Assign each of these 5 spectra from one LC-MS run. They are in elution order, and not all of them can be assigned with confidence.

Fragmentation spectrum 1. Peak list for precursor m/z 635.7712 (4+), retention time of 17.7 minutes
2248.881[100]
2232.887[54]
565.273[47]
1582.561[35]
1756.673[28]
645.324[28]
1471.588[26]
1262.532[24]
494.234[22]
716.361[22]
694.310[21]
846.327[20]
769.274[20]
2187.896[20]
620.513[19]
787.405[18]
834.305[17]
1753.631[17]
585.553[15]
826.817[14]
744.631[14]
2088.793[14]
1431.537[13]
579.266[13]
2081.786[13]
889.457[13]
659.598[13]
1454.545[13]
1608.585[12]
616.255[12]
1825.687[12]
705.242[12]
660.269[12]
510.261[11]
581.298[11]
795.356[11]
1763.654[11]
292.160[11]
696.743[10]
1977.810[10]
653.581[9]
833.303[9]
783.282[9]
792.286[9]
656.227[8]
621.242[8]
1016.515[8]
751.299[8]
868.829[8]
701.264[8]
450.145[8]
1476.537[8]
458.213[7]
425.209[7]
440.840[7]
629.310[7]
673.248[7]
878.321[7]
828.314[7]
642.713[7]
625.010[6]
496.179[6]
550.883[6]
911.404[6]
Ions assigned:
m/z 292.16: b2
m/z 425.21: internal PAGGAA
m/z 494.23: y4
m/z 565.27: y5
m/z 645.32: b7
m/z 694.31: y6
m/z 716.36: b8
m/z 787.41: b9
m/z 795.36: y7
m/z 826.82: y15^2+
m/z 868.83: y16-17^2+
m/z 1016.52: b12
m/z 1753.63: y16
m/z 2248.88: y23
Best match: YKPAGGAAATAGAPTYEDTEATSMR and an iron(III) ion in place of three protons (+52.911 Da), position not fixed by the fragments, 0.40

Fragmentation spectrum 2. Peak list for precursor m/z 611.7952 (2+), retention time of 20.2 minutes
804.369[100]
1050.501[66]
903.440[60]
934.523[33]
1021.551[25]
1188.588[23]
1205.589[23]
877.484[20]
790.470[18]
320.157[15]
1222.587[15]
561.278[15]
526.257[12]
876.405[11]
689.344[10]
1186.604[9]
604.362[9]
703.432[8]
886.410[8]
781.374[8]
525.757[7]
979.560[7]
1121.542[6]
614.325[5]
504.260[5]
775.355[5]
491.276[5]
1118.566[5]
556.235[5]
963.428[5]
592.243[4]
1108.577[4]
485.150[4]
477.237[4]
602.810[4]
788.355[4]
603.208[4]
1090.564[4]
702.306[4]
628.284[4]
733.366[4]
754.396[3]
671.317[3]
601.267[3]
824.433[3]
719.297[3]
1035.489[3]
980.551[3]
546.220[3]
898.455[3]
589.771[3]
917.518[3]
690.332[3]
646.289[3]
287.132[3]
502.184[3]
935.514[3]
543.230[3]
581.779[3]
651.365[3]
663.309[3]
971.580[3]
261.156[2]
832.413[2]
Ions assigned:
m/z 320.16: b3
m/z 504.26: y4
m/z 525.76: y9^2+
m/z 561.28: y5
m/z 689.34: y6
m/z 702.31: b7-17
m/z 804.37: y7
m/z 832.41: b8
m/z 886.41: y8-17
m/z 903.44: y8
m/z 1050.50: y9
m/z 1121.54: y10
m/z 1222.59: prec
Best match: TAFVDQGLDEK, 0.99
Calculated mass: 1221.5877 Da; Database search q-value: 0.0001; Species: Periconia digitata

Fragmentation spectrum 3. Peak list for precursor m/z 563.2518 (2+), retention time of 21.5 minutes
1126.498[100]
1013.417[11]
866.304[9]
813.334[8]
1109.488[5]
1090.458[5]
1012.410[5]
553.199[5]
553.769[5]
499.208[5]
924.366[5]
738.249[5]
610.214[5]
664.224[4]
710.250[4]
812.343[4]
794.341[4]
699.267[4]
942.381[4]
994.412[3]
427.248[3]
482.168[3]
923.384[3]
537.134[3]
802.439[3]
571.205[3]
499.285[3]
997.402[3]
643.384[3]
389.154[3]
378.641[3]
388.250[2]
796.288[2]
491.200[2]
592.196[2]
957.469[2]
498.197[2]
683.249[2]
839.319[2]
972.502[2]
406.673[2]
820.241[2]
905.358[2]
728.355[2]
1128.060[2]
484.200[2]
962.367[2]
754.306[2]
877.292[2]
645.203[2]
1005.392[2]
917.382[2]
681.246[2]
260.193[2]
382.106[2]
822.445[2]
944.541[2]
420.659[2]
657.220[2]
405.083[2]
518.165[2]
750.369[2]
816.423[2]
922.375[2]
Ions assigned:
m/z 260.19: y2
m/z 388.25: y3
m/z 406.67: y6^2+
m/z 427.25: b4
m/z 498.20: y8-17^2+
m/z 681.25: y5-18
m/z 710.25: a6
m/z 738.25: b6
m/z 794.34: y6-18
m/z 812.34: y6
m/z 866.30: b7
m/z 923.38: y7-18
m/z 924.37: y7-17
m/z 962.37: b8-17
m/z 994.41: y8-18
m/z 1012.41: y8
Best match: LAELEEQLK with an iron(III) ion in place of three protons (+52.911 Da) (unlocalised), 0.90
Species: Periconia digitata

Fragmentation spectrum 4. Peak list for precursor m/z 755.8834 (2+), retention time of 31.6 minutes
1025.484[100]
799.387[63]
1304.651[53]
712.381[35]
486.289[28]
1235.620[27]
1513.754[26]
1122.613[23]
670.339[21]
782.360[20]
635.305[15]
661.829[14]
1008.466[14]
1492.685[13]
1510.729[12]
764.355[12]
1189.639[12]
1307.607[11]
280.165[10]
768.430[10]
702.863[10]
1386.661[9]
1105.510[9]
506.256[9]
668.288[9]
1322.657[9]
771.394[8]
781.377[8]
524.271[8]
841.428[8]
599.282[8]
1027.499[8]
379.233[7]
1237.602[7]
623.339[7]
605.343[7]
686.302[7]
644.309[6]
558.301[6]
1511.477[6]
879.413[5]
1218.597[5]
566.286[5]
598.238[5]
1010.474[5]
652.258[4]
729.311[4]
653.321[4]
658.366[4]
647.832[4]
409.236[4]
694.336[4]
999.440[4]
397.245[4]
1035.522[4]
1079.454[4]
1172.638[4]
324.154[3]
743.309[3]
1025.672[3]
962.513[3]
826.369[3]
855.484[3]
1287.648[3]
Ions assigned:
m/z 324.15: internal PEP
m/z 397.25: internal PISV
m/z 486.29: y5
m/z 524.27: b5-18
m/z 623.34: internal PEPISV
m/z 653.32: b6-17
m/z 670.34: b6
m/z 712.38: y7
m/z 771.39: a7
m/z 781.38: b7-18
m/z 782.36: b7-17
m/z 799.39: b7
m/z 841.43: y8
m/z 879.41: b8-17
m/z 1008.47: b9-17
m/z 1025.48: b9
m/z 1105.51: b10-17
m/z 1218.60: b11-17
m/z 1235.62: b11
m/z 1304.65: b12-18
m/z 1322.66: b12
Best match: LSINNQEPEPISVA, 0.90
Calculated mass: 1509.7675 Da; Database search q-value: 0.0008; Species: Periconia digitata

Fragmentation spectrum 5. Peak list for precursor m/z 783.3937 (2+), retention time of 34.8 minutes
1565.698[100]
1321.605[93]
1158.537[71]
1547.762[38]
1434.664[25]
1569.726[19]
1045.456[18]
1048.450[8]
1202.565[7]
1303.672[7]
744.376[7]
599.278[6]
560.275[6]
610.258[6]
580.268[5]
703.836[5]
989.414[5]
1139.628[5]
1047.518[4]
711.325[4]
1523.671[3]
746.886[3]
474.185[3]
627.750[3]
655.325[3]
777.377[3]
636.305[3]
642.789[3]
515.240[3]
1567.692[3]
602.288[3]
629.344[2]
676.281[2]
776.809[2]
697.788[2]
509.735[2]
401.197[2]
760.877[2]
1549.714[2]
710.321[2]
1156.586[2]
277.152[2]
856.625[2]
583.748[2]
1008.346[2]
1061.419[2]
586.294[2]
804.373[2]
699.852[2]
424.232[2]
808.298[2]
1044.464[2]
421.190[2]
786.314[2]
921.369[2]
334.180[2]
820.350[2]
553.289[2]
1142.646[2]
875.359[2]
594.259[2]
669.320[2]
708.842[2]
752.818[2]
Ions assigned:
m/z 277.15: internal LY
m/z 421.19: b8-18^2+
m/z 560.28: b5
m/z 708.84: b13-18^2+
m/z 744.38: b7
m/z 1045.46: b10
m/z 1158.54: b11
m/z 1321.61: b12
m/z 1434.66: b13
Best match: HPVPEPSDGELYLL, 0.45

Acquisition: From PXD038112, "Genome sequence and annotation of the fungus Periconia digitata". Organism(s): Periconia digitata. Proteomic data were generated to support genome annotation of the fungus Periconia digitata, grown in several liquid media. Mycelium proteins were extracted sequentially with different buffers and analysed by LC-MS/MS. Recorded for this sample: strain: Y3 (CNCM I-4278); material: mycelium. The protein sample was treated with trypsin for digestion. Run on timsTOF Pro.